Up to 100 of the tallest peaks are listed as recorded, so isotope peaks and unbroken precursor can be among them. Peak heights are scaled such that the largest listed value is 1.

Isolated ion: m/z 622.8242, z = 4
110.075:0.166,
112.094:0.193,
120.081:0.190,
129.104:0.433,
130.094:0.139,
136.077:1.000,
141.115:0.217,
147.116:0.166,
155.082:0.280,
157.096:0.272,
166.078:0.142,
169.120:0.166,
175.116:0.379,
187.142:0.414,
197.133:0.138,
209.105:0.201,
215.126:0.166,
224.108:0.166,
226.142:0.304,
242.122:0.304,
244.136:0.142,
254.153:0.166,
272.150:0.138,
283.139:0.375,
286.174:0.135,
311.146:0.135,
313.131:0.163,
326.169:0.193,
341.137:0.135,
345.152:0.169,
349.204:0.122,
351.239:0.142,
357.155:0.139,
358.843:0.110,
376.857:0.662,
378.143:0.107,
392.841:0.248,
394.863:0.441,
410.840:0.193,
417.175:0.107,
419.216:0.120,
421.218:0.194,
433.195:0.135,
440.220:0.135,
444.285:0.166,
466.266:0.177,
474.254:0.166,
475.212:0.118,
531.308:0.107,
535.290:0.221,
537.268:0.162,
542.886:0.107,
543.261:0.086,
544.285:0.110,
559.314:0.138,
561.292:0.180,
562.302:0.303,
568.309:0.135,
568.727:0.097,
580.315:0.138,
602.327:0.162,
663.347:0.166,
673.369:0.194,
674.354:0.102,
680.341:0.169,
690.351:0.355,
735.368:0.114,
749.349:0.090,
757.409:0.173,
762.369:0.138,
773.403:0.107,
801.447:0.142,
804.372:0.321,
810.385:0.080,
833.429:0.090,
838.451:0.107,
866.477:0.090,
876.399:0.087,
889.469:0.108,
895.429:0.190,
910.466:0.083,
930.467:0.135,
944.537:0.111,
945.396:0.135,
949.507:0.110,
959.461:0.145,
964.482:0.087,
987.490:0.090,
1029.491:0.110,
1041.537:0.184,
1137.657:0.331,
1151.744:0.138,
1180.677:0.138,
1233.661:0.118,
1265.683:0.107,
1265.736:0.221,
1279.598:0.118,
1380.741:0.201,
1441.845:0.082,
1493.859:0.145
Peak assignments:
mz,ion
175.116,y1
535.290,b10-H2O(2+)
673.369,y6
602.327,y5
Top hit: KVVVTKDDTTIVDGAGSEAQIEGR
Chance of being right: 0.60
Competing matches: SPGVYFDQTIDKSTERPLHAVK (0.05); anything else (0.35)
Neutral mass: 2487.268 Da

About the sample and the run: Organism of origin: Corynebacterium glutamicum ATCC 13032. Sample conditions: strain: ATCC 13032; genotype: wild type; material: cells; medium: glucose minimal medium; time: late exponential phase; treatment: regular iron; dose: 36 µM iron. Proteolysis: trypsin. Acquired on TripleTOF 6600.